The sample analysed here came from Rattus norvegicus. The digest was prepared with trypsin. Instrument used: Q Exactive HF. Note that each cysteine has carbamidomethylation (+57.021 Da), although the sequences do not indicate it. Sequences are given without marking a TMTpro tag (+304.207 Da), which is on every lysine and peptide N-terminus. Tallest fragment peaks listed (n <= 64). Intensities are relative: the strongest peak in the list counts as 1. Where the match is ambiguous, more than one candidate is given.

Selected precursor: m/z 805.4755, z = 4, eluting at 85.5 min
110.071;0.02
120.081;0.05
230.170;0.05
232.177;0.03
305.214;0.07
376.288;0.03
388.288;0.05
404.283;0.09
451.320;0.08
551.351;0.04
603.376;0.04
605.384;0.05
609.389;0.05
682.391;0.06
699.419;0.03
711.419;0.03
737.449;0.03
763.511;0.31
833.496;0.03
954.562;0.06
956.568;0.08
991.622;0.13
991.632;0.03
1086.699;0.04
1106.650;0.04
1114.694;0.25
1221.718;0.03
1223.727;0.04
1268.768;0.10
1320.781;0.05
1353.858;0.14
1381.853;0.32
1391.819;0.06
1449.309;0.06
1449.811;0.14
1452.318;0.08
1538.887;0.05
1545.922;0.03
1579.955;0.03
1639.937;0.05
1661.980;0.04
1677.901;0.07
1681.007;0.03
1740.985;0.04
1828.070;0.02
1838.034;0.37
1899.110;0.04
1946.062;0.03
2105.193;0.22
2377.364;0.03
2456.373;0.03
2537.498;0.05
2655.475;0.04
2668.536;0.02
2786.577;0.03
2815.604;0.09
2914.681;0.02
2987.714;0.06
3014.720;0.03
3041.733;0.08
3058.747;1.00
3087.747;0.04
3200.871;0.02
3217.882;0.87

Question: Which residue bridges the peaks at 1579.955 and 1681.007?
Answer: Observed 101.052, residue mass 101.048, matched to threonine (T).

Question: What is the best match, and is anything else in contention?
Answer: {"VFMKPGLPTTFATLDIDGVRK": "very strong"}

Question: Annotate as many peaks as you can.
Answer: [(120.081, "immonium F"), (305.214, "whole tag"), (376.288, "a(1)"), (404.283, "b(1)"), (451.320, "y(1)"), (551.351, "b(2)"), (682.391, "b(3)"), (711.419, "FMK internal"), (763.511, "y(4)"), (991.622, "y(6)"), (1086.699, "a(4)"), (1106.650, "y(7)"), (1114.694, "b(4)"), (1268.768, "b(6)"), (1320.781, "y(9)"), (1353.858, "a(7)"), (1381.853, "b(7)"), (1391.819, "y(10)"), (1538.887, "y(11)"), (1579.955, "b(9)"), (1639.937, "y(12)"), (1681.007, "b(10)"), (1740.985, "y(13)"), (1828.070, "b(11)"), (1838.034, "y(14)"), (1899.110, "b(12)"), (2105.193, "y(17)"), (2456.373, "b(17)"), (2537.498, "y(18)"), (2668.536, "y(19)"), (2815.604, "y(20)")]

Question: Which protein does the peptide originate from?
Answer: Gephyrin (Gphn, Q03555), residues 631 to 651.

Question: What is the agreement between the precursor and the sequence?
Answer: The mass error is +0.3 ppm, as the calculated m/z is 805.4752.

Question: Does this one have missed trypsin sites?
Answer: Missed after R20; count 1.